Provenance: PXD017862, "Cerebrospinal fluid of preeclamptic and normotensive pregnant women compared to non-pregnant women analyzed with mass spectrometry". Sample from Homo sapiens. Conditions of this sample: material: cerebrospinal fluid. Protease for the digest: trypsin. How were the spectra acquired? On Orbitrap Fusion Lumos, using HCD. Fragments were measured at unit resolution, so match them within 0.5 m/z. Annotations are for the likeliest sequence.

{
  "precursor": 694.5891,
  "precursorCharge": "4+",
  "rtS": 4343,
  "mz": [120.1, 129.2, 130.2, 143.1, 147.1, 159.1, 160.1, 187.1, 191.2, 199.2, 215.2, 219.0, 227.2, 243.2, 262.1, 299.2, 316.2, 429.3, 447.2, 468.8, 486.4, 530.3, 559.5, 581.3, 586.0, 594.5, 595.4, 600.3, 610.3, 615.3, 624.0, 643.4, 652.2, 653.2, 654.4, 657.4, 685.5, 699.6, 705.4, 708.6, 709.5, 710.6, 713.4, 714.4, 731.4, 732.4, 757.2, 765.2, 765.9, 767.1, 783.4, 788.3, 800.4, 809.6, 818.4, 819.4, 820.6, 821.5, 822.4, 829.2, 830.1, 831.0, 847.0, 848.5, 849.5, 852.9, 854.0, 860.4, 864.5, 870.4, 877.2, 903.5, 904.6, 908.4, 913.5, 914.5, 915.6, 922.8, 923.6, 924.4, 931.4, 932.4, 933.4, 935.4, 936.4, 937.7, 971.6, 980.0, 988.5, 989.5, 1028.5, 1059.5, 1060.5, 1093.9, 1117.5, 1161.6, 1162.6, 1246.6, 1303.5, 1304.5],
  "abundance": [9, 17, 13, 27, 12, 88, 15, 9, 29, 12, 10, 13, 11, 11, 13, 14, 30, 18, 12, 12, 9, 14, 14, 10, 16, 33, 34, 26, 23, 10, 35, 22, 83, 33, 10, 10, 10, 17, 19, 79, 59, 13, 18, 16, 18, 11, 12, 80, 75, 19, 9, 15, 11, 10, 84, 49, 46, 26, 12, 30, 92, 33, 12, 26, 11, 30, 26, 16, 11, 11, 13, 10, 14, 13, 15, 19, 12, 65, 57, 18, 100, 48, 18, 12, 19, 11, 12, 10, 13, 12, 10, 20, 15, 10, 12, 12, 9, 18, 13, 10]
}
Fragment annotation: y1+ +K = 147.1 | y2+ +D = 262.1 | y4+ +GK = 447.2 | y5+ +F = 594.5 | y6+ +H = 731.4 | y7+ +E = 860.4 | y10++ +Q(deam)AQ(deam) = 595.4 | y11+ +N = 1303.5 | y11++ = 652.2 | y12++ +L = 708.6 | y13++ +L = 765.2 | y14++ +E = 830.1 | y15++ +W = 922.8 | y18++ +DLI = 1093.9 | b2+ +SM = 219.0 | b7+ = 705.4 | b8+ +L = 818.4 | b9+ +I = 931.4 | b10+ +W = 1117.5 | b10++ = 559.5 | b11+ +E = 1246.6 | b11++ = 624.0 | y4-H2O+ = 429.3 | y6-H2O+ = 713.4 | b8-H2O+ = 800.4 | b9-H2O+ = 913.5 | imm F = 120.1 | imm W = 159.1 | y6+ iso1 = 732.4 | b8+ iso1 = 819.4 | b9+ iso1 = 932.4 | y11+ iso1 = 1304.5
Call: SMGGKEDLIWELLNQ(deam)AQ(deam)EHFGKDK
Confidence in the match: 45%
Next best: SMGGKEDLIWELLN(deam)Q(deam)AQEHFGKDK - 45%; SMGGKEDLIWELLN(deam)QAQ(deam)EHFGKDK - 5%
The site of the modification is ambiguous.
Taxon: Homo sapiens
Neutral mass: 2774.327 Da